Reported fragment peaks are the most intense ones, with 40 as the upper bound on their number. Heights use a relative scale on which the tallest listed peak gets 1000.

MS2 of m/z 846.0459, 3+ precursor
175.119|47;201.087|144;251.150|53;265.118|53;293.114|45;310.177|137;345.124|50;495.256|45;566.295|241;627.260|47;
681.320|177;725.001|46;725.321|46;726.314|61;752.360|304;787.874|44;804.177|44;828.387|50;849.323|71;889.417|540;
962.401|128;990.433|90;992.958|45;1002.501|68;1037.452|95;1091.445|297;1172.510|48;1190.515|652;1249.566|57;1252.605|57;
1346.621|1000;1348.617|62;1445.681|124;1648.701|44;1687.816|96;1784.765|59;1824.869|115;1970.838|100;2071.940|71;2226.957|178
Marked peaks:
b2	201.087
internal-HL	251.150
internal-YT	265.118
internal-EY	293.114
y2	310.177
internal-PSC[+57.0215]	345.124
y4	495.256
y5	566.295
y6	681.320
y19^3	725.001
y7	752.360
y14^2	787.874
b7	849.323
y8	889.417
b8	962.401
y17^2	992.958
y9	1002.501
b9	1091.445
b10-H2O	1172.510
b10	1190.515
y11	1249.566
y12	1346.621
y13	1445.681
y15	1687.816
b15	1784.765
y16	1824.869
b17	1970.838
y18	2071.940
b20	2226.957
Peptide: AEYTSC[+57.0215]HLEVPSC[+57.0215]LHADAGQYK
Estimated confidence: very strong, 99%
Modifications: carbamidomethylation on C6 and carbamidomethylation on C13
Calculated mass: 2535.1159 Da
Mass error: +0.0 ppm
Intensity explained: 89%
Backbone bonds with an ion: 17 of 21
Measured neutral mass: 2535.116 Da

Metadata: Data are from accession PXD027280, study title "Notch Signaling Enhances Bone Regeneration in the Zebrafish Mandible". The sample was taken from Danio rerio. Sample details: material: regenerating mandible tissue. Proteins were cut into peptides with trypsin. Instrument of acquisition: Q Exactive HF. Fragment m/z values are singly charged equivalents where a charge could be assigned, and as recorded otherwise.